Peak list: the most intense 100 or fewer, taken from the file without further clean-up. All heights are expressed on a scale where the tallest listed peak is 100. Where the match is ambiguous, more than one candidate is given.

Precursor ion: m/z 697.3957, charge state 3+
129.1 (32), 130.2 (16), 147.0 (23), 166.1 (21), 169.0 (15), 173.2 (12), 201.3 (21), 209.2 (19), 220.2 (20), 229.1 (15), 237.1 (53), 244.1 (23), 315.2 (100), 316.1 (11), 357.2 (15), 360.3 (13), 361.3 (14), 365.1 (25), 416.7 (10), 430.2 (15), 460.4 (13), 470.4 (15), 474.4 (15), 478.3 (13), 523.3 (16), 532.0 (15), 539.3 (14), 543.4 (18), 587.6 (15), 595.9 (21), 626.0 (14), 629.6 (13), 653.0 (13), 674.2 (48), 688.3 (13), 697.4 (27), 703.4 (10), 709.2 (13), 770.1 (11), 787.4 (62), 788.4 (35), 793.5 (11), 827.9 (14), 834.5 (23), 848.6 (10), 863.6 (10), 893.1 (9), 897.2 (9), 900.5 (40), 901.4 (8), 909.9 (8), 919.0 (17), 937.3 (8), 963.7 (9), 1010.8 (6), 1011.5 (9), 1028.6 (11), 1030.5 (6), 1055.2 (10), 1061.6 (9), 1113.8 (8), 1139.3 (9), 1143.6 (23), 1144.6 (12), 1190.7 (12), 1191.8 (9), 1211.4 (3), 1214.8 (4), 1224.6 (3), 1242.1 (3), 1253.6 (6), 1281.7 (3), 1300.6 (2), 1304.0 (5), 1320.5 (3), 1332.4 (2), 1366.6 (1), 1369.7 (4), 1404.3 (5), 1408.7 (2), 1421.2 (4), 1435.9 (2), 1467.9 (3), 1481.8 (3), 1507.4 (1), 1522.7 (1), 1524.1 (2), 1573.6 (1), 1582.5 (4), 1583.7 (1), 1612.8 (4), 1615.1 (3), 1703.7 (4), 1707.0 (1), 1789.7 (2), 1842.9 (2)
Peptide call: VHQIKDLLDQILMLDPAK (0.50); else VHQLKDLLDQILMLDPAK (0.50)
I/L variants: identical fragment masses.
Neutral mass: 2089.165 Da
Marked peaks for the first candidate:
129.1  y1-H2O
147.0  y1
209.2  a2
237.1  b2
315.2  y3
361.3  b6^2
365.1  b3
430.2  y4
474.4  b8^2
478.3  b4
523.3  b9-NH3^2 or b9-H2O^2
532.0  b9^2
543.4  y5
595.9  b10^2
674.2  y6
703.4  b6-H2O
709.2  b12^2
787.4  y7
788.4  y7 13C
834.5  b7
863.6  y15^2
900.5  y8
901.4  y8 13C
919.0  y16-NH3^2 or y16-H2O^2
937.3  b16^2
963.7  b17-H2O^2
1011.5  y9-NH3
1028.6  y9
1143.6  y10
1144.6  y10 13C
1190.7  b10
1191.8  b10 13C
1369.7  y12
1612.8  y14

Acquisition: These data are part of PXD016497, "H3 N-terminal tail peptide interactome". The sample under study is from Xenopus laevis. Sample details: material: egg extract; extract: biotinylated H3.3 N-terminal tail peptide pull-down, streptavidin beads. The digesting enzyme was trypsin. Fragmentation was carried out by HCD, with Orbitrap Fusion as the instrument. Expect fragment mass errors of up to 0.5 m/z.